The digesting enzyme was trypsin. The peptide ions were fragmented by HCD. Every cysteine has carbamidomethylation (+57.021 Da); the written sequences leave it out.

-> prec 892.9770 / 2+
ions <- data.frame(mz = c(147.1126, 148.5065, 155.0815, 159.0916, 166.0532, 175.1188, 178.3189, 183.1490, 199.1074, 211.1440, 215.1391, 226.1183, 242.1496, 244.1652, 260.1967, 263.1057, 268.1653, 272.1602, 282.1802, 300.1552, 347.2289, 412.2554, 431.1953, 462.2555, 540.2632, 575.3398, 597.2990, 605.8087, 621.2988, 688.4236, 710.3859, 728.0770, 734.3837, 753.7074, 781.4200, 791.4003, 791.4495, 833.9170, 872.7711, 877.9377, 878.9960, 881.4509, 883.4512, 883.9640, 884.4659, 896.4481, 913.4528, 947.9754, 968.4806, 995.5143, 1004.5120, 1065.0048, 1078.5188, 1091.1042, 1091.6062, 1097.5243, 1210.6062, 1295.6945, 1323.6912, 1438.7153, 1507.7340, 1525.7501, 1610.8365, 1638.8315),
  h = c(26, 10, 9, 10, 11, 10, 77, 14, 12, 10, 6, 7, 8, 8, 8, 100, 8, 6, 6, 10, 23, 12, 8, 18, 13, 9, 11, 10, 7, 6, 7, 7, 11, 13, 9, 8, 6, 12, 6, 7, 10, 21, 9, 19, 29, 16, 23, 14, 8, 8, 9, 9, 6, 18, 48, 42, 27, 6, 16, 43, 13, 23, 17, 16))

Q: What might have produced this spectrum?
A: {"RESFTLFSELLDSIK": "99%"}

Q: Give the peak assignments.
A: 147.11 = y1; 215.14 = int TL; 260.20 = y2; 347.23 = y3; 462.26 = y4; 540.26 = b9-H2O 2+; 575.34 = y5; 597.30 = b10-NH3 2+; 605.81 = b10 2+; 621.30 = b5; 688.42 = y6; 734.38 = b6; 881.45 = b7; 883.96 = precursor-H2O 2+; 884.47 = precursor-NH3 2+; 968.48 = b8; 1097.52 = b9; 1210.61 = b10; 1295.69 = a11; 1323.69 = b11; 1438.72 = b12; 1507.73 = b13-H2O; 1525.75 = b13; 1610.84 = y14-H2O; 1638.83 = b14

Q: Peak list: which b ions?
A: b5, b6, b7, b8, b9, b10, b11, b12, b13 and b14.

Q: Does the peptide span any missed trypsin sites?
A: 1 missed, following R1.

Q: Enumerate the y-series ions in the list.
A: y1, y2, y3, y4, y5 and y6.